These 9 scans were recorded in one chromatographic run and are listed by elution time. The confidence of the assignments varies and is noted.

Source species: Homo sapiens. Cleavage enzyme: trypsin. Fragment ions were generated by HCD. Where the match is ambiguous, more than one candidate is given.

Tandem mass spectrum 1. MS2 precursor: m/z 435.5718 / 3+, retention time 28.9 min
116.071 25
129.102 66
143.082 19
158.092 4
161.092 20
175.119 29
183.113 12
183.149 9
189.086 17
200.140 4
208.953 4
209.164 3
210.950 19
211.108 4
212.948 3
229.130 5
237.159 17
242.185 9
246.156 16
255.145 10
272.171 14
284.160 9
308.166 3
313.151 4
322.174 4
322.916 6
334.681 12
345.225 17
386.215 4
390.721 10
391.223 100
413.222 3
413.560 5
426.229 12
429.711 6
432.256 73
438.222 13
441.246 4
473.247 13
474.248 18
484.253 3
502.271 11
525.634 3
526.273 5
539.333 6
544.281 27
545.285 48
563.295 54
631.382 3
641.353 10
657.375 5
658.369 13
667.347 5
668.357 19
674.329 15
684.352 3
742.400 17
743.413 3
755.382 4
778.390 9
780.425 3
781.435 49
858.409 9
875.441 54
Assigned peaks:
- 158.09: y_1-NH3+
- 161.09: a_2+
- 175.12: y_1+
- 189.09: b_2+
- 229.13: y_2-NH3+
- 242.19: int(IK)
- 246.16: y_2+
- 284.16: b_3-H2O+
- 313.15: int(PSQ)
- 345.23: y_3+
- 429.71: y_8-NH3++
- 432.26: y_4+
- 438.22: y_8++
- 441.25: int(KPSQ)
- 502.27: y_9++
- 545.29: y_5-H2O+
- 563.30: y_5+
- 674.33: y_6-NH3+
- 742.40: b_7+
- 778.39: y_7+
- 858.41: y_8-NH3+
- 875.44: y_8+
ID: STIKPSQMSVAR
Estimated confidence: 0.99
Measured neutral mass: 1303.694 Da
Stretches of unproven order: S1-T2, S6-Q7

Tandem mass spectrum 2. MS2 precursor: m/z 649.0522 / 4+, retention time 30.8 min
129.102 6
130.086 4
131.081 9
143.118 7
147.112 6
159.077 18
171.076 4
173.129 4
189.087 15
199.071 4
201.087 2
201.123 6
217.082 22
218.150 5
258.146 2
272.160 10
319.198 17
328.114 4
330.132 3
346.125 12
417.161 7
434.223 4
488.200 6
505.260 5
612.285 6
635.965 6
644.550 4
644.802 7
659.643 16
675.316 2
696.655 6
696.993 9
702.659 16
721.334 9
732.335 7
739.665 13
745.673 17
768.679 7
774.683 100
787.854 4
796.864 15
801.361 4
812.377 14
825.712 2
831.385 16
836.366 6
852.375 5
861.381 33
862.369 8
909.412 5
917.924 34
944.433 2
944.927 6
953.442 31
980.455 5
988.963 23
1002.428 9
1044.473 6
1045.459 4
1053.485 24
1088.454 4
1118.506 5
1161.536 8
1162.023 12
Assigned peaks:
- 129.10: y_1-H2O+
- 130.09: y_1-NH3+
- 131.08: a_2+
- 147.11: y_1+
- 159.08: b_2+
- 189.09: int(SE-CO)
- 199.07: int(SE-H2O)
- 201.09: int(EA)
- 201.12: y_2-NH3+
- 217.08: int(SE)
- 218.15: y_2+
- 258.15: int(GIS)
- 272.16: b_3+
- 319.20: y_3+
- 328.11: int(SEE-H2O)
- 330.13: int(EEA)
- 346.13: int(SEE)
- 417.16: int(SEEA)
- 434.22: y_4+
- 505.26: y_5+
- 612.29: y_16+++
- 635.97: y_17+++
- 644.55: precursor-H2O++++
- 644.80: precursor-NH3++++
- 659.64: y_18+++
- 675.32: y_12++
- 702.66: y_19+++
- 721.33: y_7+
- 732.34: y_13++
- 745.67: y_20+++
- 774.68: y_21+++
- 787.85: y_14-H2O++
- 796.86: y_14++
- 812.38: y_22+++
- 831.39: y_23+++
- 836.37: y_8+
- 852.38: y_15-H2O++
- 861.38: y_15++
- 909.41: y_16-NH3++
- 917.92: y_16++
- 944.43: y_17-H2O++
- 944.93: y_17-NH3++
- 953.44: y_17++
- 980.46: b_18++
- 988.96: y_18++
- 1044.47: y_19-H2O++
- 1053.49: y_19++
ID: TGISEEAAIEENKRNDDSEADTAK
Estimated confidence: 0.99
Measured neutral mass: 2592.180 Da
Stretches of unproven order: K13-D16

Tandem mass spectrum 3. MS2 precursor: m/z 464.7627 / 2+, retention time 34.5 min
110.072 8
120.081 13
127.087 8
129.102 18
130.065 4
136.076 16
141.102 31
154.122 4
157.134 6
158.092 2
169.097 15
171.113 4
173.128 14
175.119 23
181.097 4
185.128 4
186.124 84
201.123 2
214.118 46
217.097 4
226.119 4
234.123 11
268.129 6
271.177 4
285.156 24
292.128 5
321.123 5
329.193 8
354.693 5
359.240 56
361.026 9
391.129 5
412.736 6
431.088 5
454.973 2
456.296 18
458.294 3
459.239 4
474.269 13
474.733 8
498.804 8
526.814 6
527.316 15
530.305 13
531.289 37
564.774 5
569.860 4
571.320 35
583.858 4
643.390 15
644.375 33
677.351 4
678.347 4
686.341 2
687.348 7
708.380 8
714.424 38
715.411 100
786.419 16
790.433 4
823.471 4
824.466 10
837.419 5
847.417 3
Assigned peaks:
- 157.13: int(AL-CO)
- 158.09: y_1-NH3+
- 171.11: int(VA)
- 175.12: y_1+
- 185.13: int(AL)
- 186.12: a_2+
- 214.12: b_2+
- 268.13: b_3-NH3+
- 271.18: y_2-NH3+
- 285.16: b_3+
- 359.24: y_3+
- 474.27: y_4+
- 531.29: y_5+
- 644.38: y_6+
- 715.41: y_7+
ID: NVALGN(+0.98)AIR
Estimated confidence: 0.99
Measured neutral mass: 927.511 Da
Stretches of unproven order: N1-V2, A7-I8

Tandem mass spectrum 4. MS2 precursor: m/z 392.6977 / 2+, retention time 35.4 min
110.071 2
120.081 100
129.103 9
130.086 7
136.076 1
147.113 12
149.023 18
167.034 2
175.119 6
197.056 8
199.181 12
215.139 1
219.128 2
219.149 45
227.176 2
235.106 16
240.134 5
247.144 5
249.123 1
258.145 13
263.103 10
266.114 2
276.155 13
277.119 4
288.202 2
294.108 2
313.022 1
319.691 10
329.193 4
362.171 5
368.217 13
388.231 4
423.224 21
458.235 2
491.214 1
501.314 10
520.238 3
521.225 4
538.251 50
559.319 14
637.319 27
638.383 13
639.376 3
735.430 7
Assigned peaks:
- 120.08: immonium F
- 129.10: y_1-H2O+
- 130.09: y_1-NH3+
- 147.11: y_1+
- 219.15: a_2+
- 235.11: int(DF-CO)
- 247.14: b_2+
- 249.12: int(FQ(+0.98)-CO)
- 258.15: y_2-H2O+
- 263.10: int(DF)
- 276.16: y_2+
- 277.12: int(FQ(+0.98))
- 362.17: b_3+
- 423.22: y_3+
- 491.21: int(VDFQ(+0.98))
- 520.24: y_4-H2O+
- 521.23: y_4-NH3+
- 538.25: y_4+
- 637.32: y_5+
ID: FVDFQ(+0.98)K
Estimated confidence: 0.99
Measured neutral mass: 783.381 Da
Stretches of unproven order: none

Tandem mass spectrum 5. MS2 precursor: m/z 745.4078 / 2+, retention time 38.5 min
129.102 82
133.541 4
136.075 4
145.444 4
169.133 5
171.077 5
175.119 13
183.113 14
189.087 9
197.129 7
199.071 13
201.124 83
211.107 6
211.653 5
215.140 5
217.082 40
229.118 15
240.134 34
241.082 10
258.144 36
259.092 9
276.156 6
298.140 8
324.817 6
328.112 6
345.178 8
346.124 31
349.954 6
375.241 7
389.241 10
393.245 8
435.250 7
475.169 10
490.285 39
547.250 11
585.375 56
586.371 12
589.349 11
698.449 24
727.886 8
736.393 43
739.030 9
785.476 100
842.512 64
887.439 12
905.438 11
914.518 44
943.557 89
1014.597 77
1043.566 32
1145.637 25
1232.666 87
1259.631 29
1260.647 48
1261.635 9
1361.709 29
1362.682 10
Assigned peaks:
- 175.12: y_1+
- 183.11: int(SI-H2O)
- 189.09: int(ES-CO)
- 197.13: int(IT-H2O)
- 199.07: int(ES-H2O)
- 201.12: int(SI)
- 215.14: int(IT)
- 217.08: int(ES)
- 240.13: b_2-H2O+
- 258.14: b_2+
- 345.18: b_3+
- 375.24: y_3+
- 393.25: y_7++
- 547.25: b_5+
- 585.38: y_5+
- 698.45: y_6+
- 736.39: precursor-H2O++
- 785.48: y_7+
- 842.51: y_8+
- 887.44: b_9-H2O+
- 905.44: b_9+
- 943.56: y_9+
- 1014.60: y_10+
- 1145.64: y_11+
- 1232.67: y_12+
- 1361.71: y_13+
ID: KESMATGSIPITVR
Estimated confidence: 0.99
Measured neutral mass: 1488.801 Da
Stretches of unproven order: P10-I11, T12-V13

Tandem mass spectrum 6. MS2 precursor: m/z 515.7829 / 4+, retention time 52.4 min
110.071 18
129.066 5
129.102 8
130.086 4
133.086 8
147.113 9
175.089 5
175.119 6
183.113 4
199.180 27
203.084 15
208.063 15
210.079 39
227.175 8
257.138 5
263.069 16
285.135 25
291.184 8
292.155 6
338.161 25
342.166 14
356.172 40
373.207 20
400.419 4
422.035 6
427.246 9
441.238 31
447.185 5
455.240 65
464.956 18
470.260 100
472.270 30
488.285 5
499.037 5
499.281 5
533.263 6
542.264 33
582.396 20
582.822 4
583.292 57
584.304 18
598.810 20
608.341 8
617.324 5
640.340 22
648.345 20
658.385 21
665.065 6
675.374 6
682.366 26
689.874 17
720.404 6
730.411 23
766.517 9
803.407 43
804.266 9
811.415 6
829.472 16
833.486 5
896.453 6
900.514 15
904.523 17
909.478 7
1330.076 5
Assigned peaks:
- 110.07: immonium H
- 129.10: y_1-H2O+
- 130.09: y_1-NH3+
- 147.11: y_1+
- 257.14: a_2+
- 263.07: int(DM(+15.99))
- 285.14: b_2+
- 292.16: b_5++
- 338.16: b_3-H2O+
- 356.17: b_3+
- 373.21: y_3+
- 427.25: a_4+
- 455.24: b_4+
- 470.26: y_4+
- 582.82: y_10++
- 583.29: b_5+
- 608.34: y_11-CH4SO++
- 640.34: y_11++
- 682.37: b_6+
- 689.87: y_12++
- 720.40: y_6+
- 833.49: y_7+
- 896.45: b_8+
- 904.52: y_8+
ID: HFAVQVVDM(+15.99)LALHLPPEK
Estimated confidence: 0.99
Measured neutral mass: 2059.102 Da
Stretches of unproven order: H1-F2, M9-L10, H13-L14, P16-E17

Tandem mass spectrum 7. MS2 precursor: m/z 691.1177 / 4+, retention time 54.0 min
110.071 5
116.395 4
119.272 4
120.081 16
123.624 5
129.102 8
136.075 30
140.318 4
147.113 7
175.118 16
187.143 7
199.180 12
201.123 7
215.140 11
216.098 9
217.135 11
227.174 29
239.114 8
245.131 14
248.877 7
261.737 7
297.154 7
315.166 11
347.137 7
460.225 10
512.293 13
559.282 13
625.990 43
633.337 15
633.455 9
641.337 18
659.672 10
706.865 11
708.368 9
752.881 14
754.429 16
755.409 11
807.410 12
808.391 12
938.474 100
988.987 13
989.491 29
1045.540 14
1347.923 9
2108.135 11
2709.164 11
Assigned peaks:
- 110.07: immonium H
- 120.08: immonium F
- 175.12: y_1+
- 187.14: int(LT-CO)
- 199.18: int(LI-CO)
- 201.12: int(TV)
- 215.14: int(LT)
- 216.10: int(SQ)
- 217.14: int(ML-CO)
- 227.17: int(LI)
- 245.13: int(ML)
- 297.15: b_3-H2O+
- 315.17: b_3+
- 347.14: int(SQM)
- 460.23: int(SQML)
- 512.29: y_4+
- 559.28: b_5+
- 625.99: y_17+++
- 641.34: y_5+
- 659.67: y_18+++
- 754.43: y_6+
- 807.41: y_15-H2O++
- 938.47: y_17++
- 988.99: y_18++
- 989.49: y_18++ iso1
- 1045.54: y_19++
ID: VSQMLILTPFQGQ(+0.98)GHGAQLLETVHR
Estimated confidence: 0.35
Also possible: VSQMLILTPFQ(+0.98)GQGHGAQLLETVHR 0.30; VSQMLILTPFQGQGHGAQ(+0.98)LLETVHR 0.25
The doubt is over which residue is modified.
Measured neutral mass: 2760.442 Da

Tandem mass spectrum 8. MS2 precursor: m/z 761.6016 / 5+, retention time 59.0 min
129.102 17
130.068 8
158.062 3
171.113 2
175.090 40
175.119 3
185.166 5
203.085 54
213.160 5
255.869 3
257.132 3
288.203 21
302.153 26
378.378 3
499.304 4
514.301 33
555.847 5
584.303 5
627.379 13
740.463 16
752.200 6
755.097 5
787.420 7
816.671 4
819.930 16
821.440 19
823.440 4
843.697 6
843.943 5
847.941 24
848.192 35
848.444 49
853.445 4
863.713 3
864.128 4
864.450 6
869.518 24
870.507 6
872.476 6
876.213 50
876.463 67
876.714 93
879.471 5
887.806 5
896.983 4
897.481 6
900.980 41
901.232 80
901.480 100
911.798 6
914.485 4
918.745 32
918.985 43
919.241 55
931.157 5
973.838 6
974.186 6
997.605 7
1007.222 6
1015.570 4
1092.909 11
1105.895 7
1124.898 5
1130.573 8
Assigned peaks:
- 175.09: a_2+
- 175.12: y_1+
- 203.09: b_2+
- 288.20: y_2+
- 302.15: b_3+
- 499.30: y_8++
- 514.30: y_4+
- 555.85: y_9++
- 627.38: y_5+
- 740.46: y_6+
- 864.13: y_22+++
- 869.52: y_7+
- 887.81: y_23+++
- 997.61: y_8+
- 1015.57: y_16++
ID: MAVLNEQVKEAEGSSAEYKKEIEELKELLPEIR isolated at M+1
Estimated confidence: 0.85
Also possible: none of these 0.15
Measured neutral mass: 3802.972 Da (M+1 peak)
Stretches of unproven order: M1-A2, L4-E10, E12-E17, Y18-E24, P30-E31

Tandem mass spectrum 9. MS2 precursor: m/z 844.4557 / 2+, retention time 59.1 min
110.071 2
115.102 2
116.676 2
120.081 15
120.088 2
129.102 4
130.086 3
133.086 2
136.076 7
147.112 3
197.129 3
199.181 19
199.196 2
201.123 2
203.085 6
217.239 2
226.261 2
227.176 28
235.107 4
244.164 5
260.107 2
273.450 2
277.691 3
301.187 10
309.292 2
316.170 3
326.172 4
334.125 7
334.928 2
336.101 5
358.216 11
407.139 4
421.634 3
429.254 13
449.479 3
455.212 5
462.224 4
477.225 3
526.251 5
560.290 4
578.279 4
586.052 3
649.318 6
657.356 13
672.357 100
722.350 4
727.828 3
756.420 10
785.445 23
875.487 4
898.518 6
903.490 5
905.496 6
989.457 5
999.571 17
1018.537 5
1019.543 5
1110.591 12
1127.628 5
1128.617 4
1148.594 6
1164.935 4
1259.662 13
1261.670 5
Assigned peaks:
- 129.10: y_1-H2O+
- 130.09: y_1-NH3+
- 147.11: y_1+
- 199.18: a_2+
- 201.12: y_2-NH3+
- 203.09: int(MA)
- 227.18: b_2+
- 316.17: int(IMA)
- 326.17: int(PID)
- 334.13: int(MAM)
- 358.22: b_3+
- 429.25: b_4+
- 455.21: int(PIDE)
- 462.22: y_4+
- 526.25: int(PIDEA)
- 560.29: b_5+
- 672.36: y_6+
- 785.45: y_7+
- 898.52: y_8+
- 999.57: y_9+
- 1110.59: y_10-H2O+
- 1128.62: y_10+
- 1259.66: y_11+
ID: LIMAMQ(+0.98)TLIPIDEAK
Estimated confidence: 0.99
Measured neutral mass: 1686.897 Da
Stretches of unproven order: P10-I11, D12-A14